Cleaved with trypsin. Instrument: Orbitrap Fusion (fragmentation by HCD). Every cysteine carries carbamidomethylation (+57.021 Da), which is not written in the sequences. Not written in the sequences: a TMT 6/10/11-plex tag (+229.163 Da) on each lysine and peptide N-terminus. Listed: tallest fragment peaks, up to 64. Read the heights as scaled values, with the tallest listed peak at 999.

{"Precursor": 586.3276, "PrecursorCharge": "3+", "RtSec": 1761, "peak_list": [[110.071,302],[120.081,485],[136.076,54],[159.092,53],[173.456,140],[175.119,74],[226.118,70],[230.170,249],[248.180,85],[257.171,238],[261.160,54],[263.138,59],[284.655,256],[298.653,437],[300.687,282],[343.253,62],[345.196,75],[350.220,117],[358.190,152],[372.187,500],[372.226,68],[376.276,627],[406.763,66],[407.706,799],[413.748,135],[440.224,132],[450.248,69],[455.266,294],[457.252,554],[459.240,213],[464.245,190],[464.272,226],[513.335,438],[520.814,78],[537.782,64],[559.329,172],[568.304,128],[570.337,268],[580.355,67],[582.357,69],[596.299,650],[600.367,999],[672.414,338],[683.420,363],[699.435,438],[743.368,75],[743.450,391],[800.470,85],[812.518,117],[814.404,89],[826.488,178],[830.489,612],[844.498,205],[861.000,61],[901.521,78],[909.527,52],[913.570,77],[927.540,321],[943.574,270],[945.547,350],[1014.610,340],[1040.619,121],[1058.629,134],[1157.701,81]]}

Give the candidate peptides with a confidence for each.
DNHFAIFIIPQGR
ID confidence: confident, 99%
Close rivals: none

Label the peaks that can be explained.
110.071 immonium H, 120.081 immonium F, 175.119 y1, 226.118 internal-PQ, 230.170 intact tag, 261.160 internal-IF, 298.653 b3++, 345.196 b1, 372.187 b4++, 407.706 b5++, 440.224 y4-NH3, 457.252 y4, 459.240 b2, 464.245 b6++, 537.782 b7++, 568.304 a3, 570.337 y5, 596.299 b3, 683.420 y6, 743.368 b4, 814.404 b5, 830.489 y7, 943.574 y8, 1014.610 y9
Likely co-fragmented peptide: LESIATTLVSHK [z=3] - 376.276 y1, 513.335 y2, 559.329 b3, 600.367 y3, 672.414 b4, 699.435 y4, 743.450 b5, 812.518 y5, 844.498 b6, 913.570 y6, 945.547 b7, 1058.629 b8, 1157.701 b9